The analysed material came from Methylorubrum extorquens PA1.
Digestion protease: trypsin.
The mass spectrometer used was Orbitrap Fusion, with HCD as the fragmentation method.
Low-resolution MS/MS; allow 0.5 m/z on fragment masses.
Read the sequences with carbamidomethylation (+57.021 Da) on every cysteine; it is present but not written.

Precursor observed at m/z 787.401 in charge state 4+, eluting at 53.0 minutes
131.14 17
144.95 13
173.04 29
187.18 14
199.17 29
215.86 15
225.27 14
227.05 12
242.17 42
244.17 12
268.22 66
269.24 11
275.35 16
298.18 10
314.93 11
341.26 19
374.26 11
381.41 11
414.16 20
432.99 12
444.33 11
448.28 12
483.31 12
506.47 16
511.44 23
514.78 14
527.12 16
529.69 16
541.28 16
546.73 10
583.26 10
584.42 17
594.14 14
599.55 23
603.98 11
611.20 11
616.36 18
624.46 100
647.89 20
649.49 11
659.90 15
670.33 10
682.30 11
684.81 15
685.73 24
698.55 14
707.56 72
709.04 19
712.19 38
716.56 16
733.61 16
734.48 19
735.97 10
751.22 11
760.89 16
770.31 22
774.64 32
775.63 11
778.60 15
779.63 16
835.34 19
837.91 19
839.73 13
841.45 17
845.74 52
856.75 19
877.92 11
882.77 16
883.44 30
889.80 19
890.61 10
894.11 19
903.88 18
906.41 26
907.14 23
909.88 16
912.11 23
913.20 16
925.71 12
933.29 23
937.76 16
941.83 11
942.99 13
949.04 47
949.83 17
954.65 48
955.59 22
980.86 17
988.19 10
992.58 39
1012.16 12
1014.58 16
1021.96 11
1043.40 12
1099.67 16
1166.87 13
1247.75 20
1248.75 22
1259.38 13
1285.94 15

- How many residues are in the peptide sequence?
  A total of 29 residues.

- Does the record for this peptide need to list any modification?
  No reportable modification.

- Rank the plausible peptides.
    ATLQSLADLNRANTQTSNPENEAPVHVQK 0.99

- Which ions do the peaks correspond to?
  275.35	y2
374.26	y3
707.56	y6
778.60	y7
1247.75	y11
624.46	y11++
839.73	y15++
954.65	y26+++
992.58	y27+++
173.04	b2
414.16	b4
268.22	b3-H2O
483.31	b5-H2O
511.44	y4 or y9++

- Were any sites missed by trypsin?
  n = 1; after R11.